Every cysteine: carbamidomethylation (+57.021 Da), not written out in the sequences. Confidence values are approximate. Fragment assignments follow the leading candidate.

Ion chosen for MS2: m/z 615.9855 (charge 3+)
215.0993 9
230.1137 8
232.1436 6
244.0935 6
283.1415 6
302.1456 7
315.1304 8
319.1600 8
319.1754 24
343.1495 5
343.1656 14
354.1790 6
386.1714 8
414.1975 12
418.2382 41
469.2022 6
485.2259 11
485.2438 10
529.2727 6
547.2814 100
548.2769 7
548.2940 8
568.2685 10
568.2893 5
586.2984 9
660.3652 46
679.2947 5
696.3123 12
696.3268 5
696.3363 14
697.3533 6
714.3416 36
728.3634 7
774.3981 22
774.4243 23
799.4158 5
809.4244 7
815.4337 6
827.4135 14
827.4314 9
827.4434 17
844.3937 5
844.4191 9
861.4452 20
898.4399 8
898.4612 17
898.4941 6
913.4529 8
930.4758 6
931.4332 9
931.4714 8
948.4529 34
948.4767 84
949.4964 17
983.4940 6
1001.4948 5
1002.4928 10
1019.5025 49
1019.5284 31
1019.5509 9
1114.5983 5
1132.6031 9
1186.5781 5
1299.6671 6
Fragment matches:
232.1436  y2
319.1754  y3
418.2382  y4
547.2814  y5
660.3652  y6
774.3981  y7
861.4452  y8
948.4767  y9
1019.5025  y10
1132.6031  y11
215.0993  b2
343.1656  b3
414.1975  b4
485.2438  b5
714.3416  b7
827.4314  b8
898.4612  b9
1186.5781  b12
1299.6671  b13
302.1456  y3-NH3
529.2727  y5-H2O
844.4191  y8-NH3
930.4758  y9-H2O
931.4332  y9-NH3
1001.4948  y10-H2O
1002.4928  y10-NH3
1114.5983  y11-H2O
568.2685  b6-H2O
696.3268  b7-H2O
809.4244  b8-H2O
230.1137  int. TQ
244.0935  int. DQ
315.1304  int. DQA
Putative peptide: VDQAATQIASSNIEVSGR (near certain)
Calculated monoisotopic mass: 1844.9228 Da; Precursor mass error: +6.4 ppm; Matched intensity: 66%; Bonds covered: 14 of 17; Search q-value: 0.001; Order taken from the database: V1-D2, T6-Q7, G17-R18

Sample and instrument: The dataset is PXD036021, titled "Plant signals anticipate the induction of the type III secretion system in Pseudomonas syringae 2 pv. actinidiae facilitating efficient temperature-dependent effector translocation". The sample was obtained from Pseudomonas syringae. The sample: material: culture supernatant (secretome); medium: hrp-inducing minimal medium (HIM). The peptides come from proteins digested with trypsin. Acquired on TripleTOF 5600.